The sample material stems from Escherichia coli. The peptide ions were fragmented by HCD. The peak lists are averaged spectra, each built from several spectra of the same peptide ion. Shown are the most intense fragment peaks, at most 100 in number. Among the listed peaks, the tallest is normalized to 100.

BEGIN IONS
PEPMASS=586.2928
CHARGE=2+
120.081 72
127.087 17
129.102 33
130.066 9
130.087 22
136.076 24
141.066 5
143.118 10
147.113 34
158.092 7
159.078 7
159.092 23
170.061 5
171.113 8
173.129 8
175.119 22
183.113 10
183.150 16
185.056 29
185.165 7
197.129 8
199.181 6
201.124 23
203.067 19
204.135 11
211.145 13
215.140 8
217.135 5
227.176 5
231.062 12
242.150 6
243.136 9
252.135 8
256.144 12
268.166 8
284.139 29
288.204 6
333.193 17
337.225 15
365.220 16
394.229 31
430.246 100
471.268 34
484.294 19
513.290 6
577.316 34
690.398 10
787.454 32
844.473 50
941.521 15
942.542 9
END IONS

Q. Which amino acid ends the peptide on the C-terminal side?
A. The residue is lysine (K).

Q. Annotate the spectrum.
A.
120.081  immonium F
129.102  y1-H2O
130.087  y1-NH3
147.113  y1
159.092  immonium W
183.150  internal PL-CO
203.067  a2
211.145  internal PL
231.062  b2
252.135  internal PGP
256.144  internal PW-CO
268.166  internal GPL
284.139  internal PW
333.193  y2
365.220  internal PGPL
394.229  y6(2+)
430.246  y3
471.268  y8(2+)
577.316  y4
690.398  y5
787.454  y6
844.473  y7
941.521  y8

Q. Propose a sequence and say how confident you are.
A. DDPGPLFPWK
How sure: secure, 99%

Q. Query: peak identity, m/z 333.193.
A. The ion observed at m/z 333.193 is y2. It represents the last 2 residues (WK), charge 1+.

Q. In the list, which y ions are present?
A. y1, y2, y3, y4, y5, y6, y7 and y8.